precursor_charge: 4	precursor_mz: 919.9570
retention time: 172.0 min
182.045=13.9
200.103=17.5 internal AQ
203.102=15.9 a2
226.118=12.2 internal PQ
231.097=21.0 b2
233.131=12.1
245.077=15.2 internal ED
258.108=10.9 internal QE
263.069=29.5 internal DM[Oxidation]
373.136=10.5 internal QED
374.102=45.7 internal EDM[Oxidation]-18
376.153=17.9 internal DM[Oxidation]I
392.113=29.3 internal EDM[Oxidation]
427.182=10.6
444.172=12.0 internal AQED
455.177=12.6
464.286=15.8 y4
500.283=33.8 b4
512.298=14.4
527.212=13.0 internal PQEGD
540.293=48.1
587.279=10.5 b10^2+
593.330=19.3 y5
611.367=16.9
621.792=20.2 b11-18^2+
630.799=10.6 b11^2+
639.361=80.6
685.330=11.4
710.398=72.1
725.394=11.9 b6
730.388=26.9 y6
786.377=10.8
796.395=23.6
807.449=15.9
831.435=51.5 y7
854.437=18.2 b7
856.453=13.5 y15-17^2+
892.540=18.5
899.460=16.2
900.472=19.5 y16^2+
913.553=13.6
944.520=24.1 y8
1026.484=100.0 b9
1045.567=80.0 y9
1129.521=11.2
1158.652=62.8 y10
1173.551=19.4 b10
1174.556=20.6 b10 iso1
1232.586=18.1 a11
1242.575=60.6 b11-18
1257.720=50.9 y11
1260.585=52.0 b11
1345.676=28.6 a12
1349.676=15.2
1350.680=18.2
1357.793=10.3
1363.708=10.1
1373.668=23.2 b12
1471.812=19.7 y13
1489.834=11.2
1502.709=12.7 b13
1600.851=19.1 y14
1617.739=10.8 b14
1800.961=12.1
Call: TELRPQEGDFSIEDM[Oxidation]IAQEDVVITITHEGFIK
Confidence in the match: 99%
Modifications: oxidation on M15
Mass error: +0.3 ppm
Backbone bonds with an ion: 21 of 31
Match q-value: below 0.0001
Protein match: DNA gyrase subunit A (gyrA, Q8KG27)
Location: 483-514
Protein's organism: Chlorobaculum tepidum

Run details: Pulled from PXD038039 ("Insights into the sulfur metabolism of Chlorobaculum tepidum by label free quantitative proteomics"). The sample was obtained from Chlorobaculum tepidum TLS. The protein sample was treated with trypsin for digestion. Fragment ions were generated by HCD.